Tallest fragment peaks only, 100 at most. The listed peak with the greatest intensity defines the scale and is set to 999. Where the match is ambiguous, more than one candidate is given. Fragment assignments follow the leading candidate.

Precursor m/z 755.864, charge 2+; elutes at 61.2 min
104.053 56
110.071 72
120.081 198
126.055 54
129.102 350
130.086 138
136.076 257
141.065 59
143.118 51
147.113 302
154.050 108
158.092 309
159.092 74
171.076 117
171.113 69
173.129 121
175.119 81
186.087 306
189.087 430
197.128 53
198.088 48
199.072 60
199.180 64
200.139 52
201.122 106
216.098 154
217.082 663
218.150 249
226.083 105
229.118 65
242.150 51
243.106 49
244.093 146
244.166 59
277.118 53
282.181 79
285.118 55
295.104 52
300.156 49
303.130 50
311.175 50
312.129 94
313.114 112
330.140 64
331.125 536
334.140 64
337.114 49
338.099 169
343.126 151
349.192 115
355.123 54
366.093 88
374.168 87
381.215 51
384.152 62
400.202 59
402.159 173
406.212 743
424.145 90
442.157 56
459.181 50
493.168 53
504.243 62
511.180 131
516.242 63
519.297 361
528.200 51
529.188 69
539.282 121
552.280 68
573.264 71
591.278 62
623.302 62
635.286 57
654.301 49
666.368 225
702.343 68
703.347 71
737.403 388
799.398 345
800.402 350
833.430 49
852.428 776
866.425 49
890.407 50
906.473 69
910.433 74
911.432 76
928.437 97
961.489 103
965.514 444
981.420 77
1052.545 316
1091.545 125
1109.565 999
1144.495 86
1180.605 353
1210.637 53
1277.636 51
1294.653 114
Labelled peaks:
y(11): 1109.565
y(8): 852.428
y(4): 406.212
b(2): 217.082
b(3): 331.125
y(9): 965.514
a(2): 189.087
y(7): 737.403
y(5): 519.297
y(12): 1180.605
y(1)-18: 129.102
y(10): 1052.545
int NA-28: 158.092
int NA: 186.087
y(1): 147.113
y(2): 218.150
y(6): 666.368
imm F: 120.081
b(4): 402.159
int AGS: 216.098
int EN: 244.093
y(1)-17: 130.086
y(3): 349.192
y(13): 1294.653
b(3)-18: 313.114
y(2)-17: 201.122
int EN-18: 226.083
a(4): 374.168
y(14)-18(2+): 703.347
int IG: 171.113
b(6)-17: 529.188
int ID: 229.118
int DAF: 334.140
int NAGS: 330.140
b(4)-18: 384.152
b(2)-18: 199.072
b(5)-17: 442.157
imm M: 104.053
y(2)-18: 200.139
int IG-28: 143.118
b(6)-18: 528.200
a(3): 303.130
b(5): 459.181
int IDA: 300.156
int AGS-18: 198.088
Suggested sequence: SENAGSIDAFIGMAK (almost certain, 99%)
Modified residues: none
Formula: C64H103N17O23S
Calculated mass: 1509.7133 Da
Bonds covered: 13 of 14
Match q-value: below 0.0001
Precursor neutral mass: 1509.713 Da
Order not shown by the fragments: S1-E2

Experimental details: The biological source of the sample is Maribacter sp. MAR_2009_72. Sample conditions: strain: MAR_2009_72 (DSM 29384); material: cells; medium: HaHa_100V with 0.3 g/L casamino acids; treatment: galactose; dose: 2 g/L; time: harvest at OD600 0.25. Enzyme used for proteolysis: trypsin. Spectra from Q Exactive HF, fragmentation method HCD.